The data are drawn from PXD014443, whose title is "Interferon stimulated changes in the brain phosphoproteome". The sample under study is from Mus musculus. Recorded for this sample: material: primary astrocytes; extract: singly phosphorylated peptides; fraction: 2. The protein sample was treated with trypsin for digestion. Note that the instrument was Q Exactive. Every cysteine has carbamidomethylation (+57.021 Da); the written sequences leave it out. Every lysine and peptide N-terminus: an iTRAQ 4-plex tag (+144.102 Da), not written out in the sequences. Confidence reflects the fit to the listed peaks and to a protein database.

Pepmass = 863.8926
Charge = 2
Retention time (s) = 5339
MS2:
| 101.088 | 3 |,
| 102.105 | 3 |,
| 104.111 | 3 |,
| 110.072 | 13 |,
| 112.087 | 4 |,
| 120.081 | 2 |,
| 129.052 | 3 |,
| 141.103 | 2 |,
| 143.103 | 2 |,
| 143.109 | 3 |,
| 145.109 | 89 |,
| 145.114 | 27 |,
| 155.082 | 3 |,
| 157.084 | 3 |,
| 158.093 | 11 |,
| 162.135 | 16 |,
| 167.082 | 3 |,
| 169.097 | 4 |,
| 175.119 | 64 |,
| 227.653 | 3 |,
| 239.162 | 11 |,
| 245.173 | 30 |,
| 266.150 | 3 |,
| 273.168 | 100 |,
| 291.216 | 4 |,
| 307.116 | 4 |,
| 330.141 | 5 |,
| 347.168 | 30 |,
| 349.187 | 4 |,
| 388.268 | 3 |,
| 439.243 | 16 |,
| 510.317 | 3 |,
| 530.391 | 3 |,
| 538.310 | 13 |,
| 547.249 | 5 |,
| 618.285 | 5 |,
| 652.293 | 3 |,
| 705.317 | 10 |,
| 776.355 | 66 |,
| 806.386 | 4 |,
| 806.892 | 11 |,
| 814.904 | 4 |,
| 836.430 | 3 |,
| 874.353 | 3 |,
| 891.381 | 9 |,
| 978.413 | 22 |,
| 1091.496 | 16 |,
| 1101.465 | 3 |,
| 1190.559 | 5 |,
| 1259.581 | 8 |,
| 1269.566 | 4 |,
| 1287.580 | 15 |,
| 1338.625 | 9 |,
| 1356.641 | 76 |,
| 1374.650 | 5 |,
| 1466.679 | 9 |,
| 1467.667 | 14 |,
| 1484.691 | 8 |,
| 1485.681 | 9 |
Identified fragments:
- y_1 +R, 175.119
- y_3 +GD, 347.168
- y_5 +AE, 547.249
- y_6 +A, 618.285
- y_7 +S, 705.317
- y_8 +A, 776.355
- y_9 +D, 891.381
- y_10 +S, 978.413
- y_11 +I, 1091.496
- y_12 +V, 1190.559
- b_1 +Q, 273.168
- y_1-NH3, 158.093
- y_3-NH3, 330.141
- y_9-NH3, 874.353
- y_13-H3PO4, 1259.581
- y_14-H3PO4, 1356.641
- b_3-H3PO4, 439.243
- b_4-H3PO4, 538.310
- a_1, 245.173
- p-H3PO4^2, 814.904
- immonium R-NH3, 112.087
- intact tag, 145.109
Proposed peptides:
#1 QPS[Phospho]VISDASAAEGDR - almost certain, 99%
Modifications: phosphorylation on S3
Elemental formula: C64[13C]3H112N20[15N]O30P
Explained intensity: 72%
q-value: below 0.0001
Species: Mus musculus
Measured neutral mass: 1725.771 Da
Order not fixed by the main ion series: P2-S3, A11-E12, G13-D14